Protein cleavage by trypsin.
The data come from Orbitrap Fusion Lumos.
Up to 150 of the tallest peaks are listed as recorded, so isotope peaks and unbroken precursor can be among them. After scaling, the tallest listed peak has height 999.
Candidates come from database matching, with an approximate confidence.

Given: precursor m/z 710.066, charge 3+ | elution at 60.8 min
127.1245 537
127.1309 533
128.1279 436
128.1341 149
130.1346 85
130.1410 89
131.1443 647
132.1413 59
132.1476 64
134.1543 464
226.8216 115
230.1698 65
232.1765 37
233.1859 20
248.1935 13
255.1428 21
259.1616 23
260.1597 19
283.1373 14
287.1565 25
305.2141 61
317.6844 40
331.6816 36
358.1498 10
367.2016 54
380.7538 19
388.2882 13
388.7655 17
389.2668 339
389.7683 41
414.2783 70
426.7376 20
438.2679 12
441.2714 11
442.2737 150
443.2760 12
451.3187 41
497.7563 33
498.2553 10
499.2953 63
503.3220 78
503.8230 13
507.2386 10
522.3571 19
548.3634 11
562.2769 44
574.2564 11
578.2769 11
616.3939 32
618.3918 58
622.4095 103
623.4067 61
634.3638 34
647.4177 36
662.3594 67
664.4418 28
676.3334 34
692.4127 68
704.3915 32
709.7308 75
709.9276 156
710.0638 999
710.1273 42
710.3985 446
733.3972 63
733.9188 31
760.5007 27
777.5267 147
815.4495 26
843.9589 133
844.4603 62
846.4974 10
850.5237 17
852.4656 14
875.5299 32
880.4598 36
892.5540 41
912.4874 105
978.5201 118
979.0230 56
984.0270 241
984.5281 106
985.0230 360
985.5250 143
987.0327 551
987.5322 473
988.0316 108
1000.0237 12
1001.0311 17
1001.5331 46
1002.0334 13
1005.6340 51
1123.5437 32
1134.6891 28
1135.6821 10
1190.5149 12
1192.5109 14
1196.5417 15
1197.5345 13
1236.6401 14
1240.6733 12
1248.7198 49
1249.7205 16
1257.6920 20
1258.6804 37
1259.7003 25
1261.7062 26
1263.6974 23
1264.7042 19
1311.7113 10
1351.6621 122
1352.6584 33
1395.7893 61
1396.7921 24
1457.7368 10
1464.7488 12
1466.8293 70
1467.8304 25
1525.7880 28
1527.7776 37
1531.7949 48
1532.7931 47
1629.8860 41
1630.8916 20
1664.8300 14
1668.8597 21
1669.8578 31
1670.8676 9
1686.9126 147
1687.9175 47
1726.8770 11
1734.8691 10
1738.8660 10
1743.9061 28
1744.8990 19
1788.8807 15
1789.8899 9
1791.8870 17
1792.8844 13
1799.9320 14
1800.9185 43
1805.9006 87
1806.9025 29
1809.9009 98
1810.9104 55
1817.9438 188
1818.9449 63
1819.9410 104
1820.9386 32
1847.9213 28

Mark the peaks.
664.4418 -> y3 +GK[+304.2071]R; 777.5267 -> y4 +L; 389.2668 -> y4²⁺; 892.5540 -> y5 +D; 1005.6340 -> y6 +L; 503.3220 -> y6²⁺; 1134.6891 -> y7 +E; 1248.7198 -> y8 +N; 1395.7893 -> y9 +F; 1466.8293 -> y10 +A; 733.9188 -> y10²⁺; 1629.8860 -> y11 +Y; 815.4495 -> y11²⁺; 1686.9126 -> y12 +G; 843.9589 -> y12²⁺; 442.2737 -> b1 +[+304.2071]-H; 499.2953 -> b2 +G; 662.3594 -> b3 +Y; 331.6816 -> b3²⁺; 733.3972 -> b4 +A; 367.2016 -> b4²⁺; 880.4598 -> b5 +F; 497.7563 -> b6²⁺ +N; 1123.5437 -> b7 +E; 562.2769 -> b7²⁺; 1236.6401 -> b8 +L; 1351.6621 -> b9 +D; 676.3334 -> b9²⁺; 1464.7488 -> b10 +L; 647.4177 -> y3-NH3; 760.5007 -> y4-NH3; 380.7538 -> y4-NH3²⁺; 875.5299 -> y5-NH3; 438.2679 -> y5-NH3²⁺; 414.2783 -> a1; 634.3638 -> a3; 852.4656 -> a5; 704.3915 -> precursor-NH3³⁺; 710.0638 -> precursor³⁺; 305.2141 -> intact tag; 127.1245 -> tag reporter; 127.1309 -> tag reporter; 128.1279 -> tag reporter; 128.1341 -> tag reporter; 130.1346 -> tag reporter; 130.1410 -> tag reporter; 131.1443 -> tag reporter; 132.1413 -> tag reporter; 132.1476 -> tag reporter; 134.1543 -> tag reporter; 389.7683 -> y4²⁺ iso1; 443.2760 -> b1 iso1; 498.2553 -> b6²⁺ iso1; 503.8230 -> y6²⁺ iso1; 710.3985 -> precursor³⁺ iso1; 844.4603 -> y12²⁺ iso1; 1249.7205 -> y8 iso1; 1352.6584 -> b9 iso1; 1396.7921 -> y9 iso1; 1467.8304 -> y10 iso1; 1630.8916 -> y11 iso1; 1687.9175 -> y12 iso1

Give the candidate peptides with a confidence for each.
#1 [+304.2071]-HGYAFNELDLGK[+304.2071]R	99%

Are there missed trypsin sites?
The chain stayed uncut after K12, which makes 1.